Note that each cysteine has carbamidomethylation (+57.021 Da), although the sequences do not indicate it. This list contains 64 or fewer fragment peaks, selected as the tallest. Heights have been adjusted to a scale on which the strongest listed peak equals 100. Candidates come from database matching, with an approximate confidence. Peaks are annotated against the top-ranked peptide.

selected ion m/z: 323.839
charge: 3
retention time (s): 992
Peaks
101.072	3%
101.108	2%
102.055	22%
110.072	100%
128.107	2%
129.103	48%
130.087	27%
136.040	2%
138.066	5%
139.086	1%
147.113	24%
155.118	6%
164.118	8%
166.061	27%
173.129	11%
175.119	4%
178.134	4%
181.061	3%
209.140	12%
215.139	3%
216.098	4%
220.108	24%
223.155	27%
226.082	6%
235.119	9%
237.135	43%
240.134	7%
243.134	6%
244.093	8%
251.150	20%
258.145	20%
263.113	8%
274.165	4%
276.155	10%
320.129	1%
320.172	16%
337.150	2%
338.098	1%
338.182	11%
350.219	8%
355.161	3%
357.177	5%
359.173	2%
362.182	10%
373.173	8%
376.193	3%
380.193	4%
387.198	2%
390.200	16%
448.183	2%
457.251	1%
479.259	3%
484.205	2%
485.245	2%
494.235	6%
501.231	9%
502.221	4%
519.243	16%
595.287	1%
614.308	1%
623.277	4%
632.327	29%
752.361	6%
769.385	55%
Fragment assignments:
  101.108 K immonium
  102.055 E immonium
  110.072 H immonium
  129.103 y1-H2O
  130.087 y1-NH3
  147.113 y1
  173.129 a2
  209.140 int VH-CO
  215.139 int IE-CO
  216.098 int EN-CO
  223.155 int HI-CO
  226.082 int EN-H2O
  237.135 int VH
  243.134 int IE
  244.093 int EN
  251.150 int HI
  258.145 y2-H2O
  276.155 y2
  320.172 b3-H2O
  338.182 b3
  350.219 int VHI
  357.177 int IEN
  362.182 int HIE-H2O
  373.173 y3-NH3
  376.193 y6-H2O++
  380.193 int HIE
  390.200 y3
  479.259 int VHIE
  494.235 int HIEN
  501.231 y4-H2O
  502.221 y4-NH3
  519.243 y4
  614.308 y5-H2O
  632.327 y5
  752.361 y6-NH3
  769.385 y6
First choice: TVHIENEK - 99%
Modifications: none
Theoretical neutral mass: 968.4927 Da
Backbone bonds with an ion: 6 of 7
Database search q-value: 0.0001

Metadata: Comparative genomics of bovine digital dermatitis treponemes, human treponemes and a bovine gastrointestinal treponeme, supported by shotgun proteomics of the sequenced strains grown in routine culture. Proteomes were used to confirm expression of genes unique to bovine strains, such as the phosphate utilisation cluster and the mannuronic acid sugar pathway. Experimental condition: material: cell pellet. The digest was prepared with trypsin. The peptides were measured on Q Exactive.